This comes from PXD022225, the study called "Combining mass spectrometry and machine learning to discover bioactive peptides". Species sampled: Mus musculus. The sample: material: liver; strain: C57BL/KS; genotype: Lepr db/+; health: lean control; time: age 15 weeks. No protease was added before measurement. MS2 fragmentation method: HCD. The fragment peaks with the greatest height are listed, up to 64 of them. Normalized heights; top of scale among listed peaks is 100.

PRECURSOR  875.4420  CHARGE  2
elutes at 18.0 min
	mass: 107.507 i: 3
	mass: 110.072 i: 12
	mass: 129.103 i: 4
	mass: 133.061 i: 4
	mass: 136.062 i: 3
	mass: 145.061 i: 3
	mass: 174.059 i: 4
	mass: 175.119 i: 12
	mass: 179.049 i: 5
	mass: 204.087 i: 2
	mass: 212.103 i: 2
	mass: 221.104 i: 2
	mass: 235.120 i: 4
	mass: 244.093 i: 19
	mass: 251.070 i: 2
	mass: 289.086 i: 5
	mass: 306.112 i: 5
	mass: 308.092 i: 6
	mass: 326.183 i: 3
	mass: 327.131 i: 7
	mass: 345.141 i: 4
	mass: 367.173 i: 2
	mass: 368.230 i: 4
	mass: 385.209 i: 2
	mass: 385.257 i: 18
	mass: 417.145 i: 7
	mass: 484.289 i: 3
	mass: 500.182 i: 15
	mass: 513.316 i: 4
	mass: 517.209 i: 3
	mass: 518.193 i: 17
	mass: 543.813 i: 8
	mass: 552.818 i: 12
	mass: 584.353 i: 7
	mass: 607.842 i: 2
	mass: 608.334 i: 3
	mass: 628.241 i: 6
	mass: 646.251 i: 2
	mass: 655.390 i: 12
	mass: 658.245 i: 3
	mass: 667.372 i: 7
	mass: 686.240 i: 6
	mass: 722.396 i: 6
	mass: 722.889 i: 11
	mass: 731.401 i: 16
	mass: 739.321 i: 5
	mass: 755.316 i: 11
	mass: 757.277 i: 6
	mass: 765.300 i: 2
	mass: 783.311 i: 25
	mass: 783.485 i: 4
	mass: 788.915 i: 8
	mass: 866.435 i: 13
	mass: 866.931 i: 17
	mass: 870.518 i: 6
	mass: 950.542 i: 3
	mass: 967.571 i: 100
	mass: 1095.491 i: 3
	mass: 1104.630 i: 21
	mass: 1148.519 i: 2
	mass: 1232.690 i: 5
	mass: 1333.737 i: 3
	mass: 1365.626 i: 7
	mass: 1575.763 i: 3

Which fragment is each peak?
967.57 (y9); 783.31 (b6); 1104.63 (y10); 244.09 (int. DQ); 385.26 (y3); 866.93 (prec-NH3^2+); 518.19 (b4); 731.40 (y13^2+); 500.18 (b4-H2O); 866.44 (prec-H2O^2+); 175.12 (y1); 655.39 (y6); 110.07 (Imm-H); 552.82 (y10^2+); 755.32 (a6); 722.89 (y13-NH3^2+); 543.81 (y10-H2O^2+); 788.92 (y14^2+); 667.37 (y12^2+); 417.15 (b3); 584.35 (y5); 327.13 (int. DQT-H2O); 1365.63 (b12); 870.52 (y8); 628.24 (b5-H2O); 722.40 (y13-H2O^2+); 289.09 (b2); 1232.69 (y11); 783.49 (y7); 174.06 (b1); 368.23 (y3-NH3); 235.12 (int. HP); 513.32 (y4); 345.14 (int. DQT); 1095.49 (b9); 1333.74 (y12); 484.29 (y9^2+); 950.54 (y9-NH3); 608.33 (y11-NH3^2+); 1575.76 (b14); 1148.52 (b10-H2O); 607.84 (y11-H2O^2+); 646.25 (b5); 765.30 (b6-H2O); 367.17 (int. TQH)

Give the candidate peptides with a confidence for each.
(ac)-MDQTQHPSKAAQPLR [confident, 99%]

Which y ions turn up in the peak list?
y1, y3, y4, y5, y6, y7, y8, y9, y10, y11, y12, y13 and y14.

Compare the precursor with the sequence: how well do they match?
Calculated m/z 875.4387 implies an error of +3.8 ppm.

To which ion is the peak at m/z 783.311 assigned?
m/z 783.311 is assigned as b6, that is, the first 6 residues (MDQTQH), charge 1+.